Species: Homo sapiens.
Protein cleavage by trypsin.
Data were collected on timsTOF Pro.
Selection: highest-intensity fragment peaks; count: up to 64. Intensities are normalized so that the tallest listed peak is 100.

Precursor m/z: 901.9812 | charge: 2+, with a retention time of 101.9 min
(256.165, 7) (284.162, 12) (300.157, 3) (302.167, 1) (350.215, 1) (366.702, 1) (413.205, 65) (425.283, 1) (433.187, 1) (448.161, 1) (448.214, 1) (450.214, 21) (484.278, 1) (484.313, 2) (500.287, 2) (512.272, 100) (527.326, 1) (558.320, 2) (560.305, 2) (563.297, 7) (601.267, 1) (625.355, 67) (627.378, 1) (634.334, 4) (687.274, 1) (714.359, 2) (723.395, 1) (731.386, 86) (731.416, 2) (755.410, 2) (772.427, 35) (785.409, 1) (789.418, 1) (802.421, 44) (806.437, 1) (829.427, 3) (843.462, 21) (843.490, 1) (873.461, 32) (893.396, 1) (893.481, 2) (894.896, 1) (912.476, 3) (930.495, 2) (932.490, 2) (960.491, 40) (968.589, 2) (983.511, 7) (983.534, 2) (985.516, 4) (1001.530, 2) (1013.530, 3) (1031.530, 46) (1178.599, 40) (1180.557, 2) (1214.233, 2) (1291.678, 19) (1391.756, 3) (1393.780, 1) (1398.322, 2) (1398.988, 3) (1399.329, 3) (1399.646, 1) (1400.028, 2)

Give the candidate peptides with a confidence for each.
[Acetyl]-AGLEVLFASAAPAITC[Propionamide]R
Assignment confidence: 99%

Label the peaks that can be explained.
* 256.165 = a3
* 284.162 = b3
* 300.157 = internal GLE
* 413.205 = b4
* 433.187 = y3-NH3
* 450.214 = y3
* 484.278 = a5
* 512.272 = b5
* 563.297 = y4
* 625.355 = b6
* 634.334 = y5
* 714.359 = y6-NH3
* 731.386 = y6
* 772.427 = b7
* 802.421 = y7
* 843.462 = b8
* 873.461 = y8
* 912.476 = b9-H2O
* 930.495 = b9
* 960.491 = y9
* 983.511 = b10-H2O
* 1001.530 = b10
* 1013.530 = y10-H2O
* 1031.530 = y10
* 1178.599 = y11
* 1291.678 = y12

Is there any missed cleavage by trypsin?
It has none.

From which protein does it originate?
Proteasome inhibitor PI31 subunit (PSMF1, Q92530), residues 2 to 18.

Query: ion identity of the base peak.
The peak at m/z 512.272 belongs to b5, i.e. the first 5 residues (AGLEV), charge 1+.